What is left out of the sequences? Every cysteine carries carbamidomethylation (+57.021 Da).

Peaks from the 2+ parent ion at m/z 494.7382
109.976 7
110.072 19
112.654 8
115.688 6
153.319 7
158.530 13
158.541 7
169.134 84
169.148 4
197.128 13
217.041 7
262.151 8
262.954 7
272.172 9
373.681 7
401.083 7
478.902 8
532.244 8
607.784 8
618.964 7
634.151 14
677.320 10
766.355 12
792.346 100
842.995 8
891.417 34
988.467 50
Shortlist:
1. PVDTNAESR, 0.99
Theoretical neutral mass: 987.4621 Da
Precursor mass error: -0.3 ppm
Share of listed intensity explained: 63%
Source protein: Periplasmic beta-glucosidase (bglX, P33363)
Position in protein: 373-381
Taxon: Escherichia coli
Observed mass: 987.462 Da
Identified fragments: 169.134 [a2], 197.128 [b2], 262.151 [y2], 677.320 [y6], 792.346 [y7], 891.417 [y8], 988.467 [p]

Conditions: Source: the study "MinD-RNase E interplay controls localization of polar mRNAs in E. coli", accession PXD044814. Organism(s): Escherichia coli. Sample conditions: strain: chi1488 (minicell-producing); material: minicells (cell poles); extract: anti-GFP pull-down of MS2-GFP-bound RNA, on-bead tryptic digest. Proteins were cut into peptides with trypsin. MS instrument: Q Exactive Plus. Charge deconvolution was applied to those fragments whose charge was readable.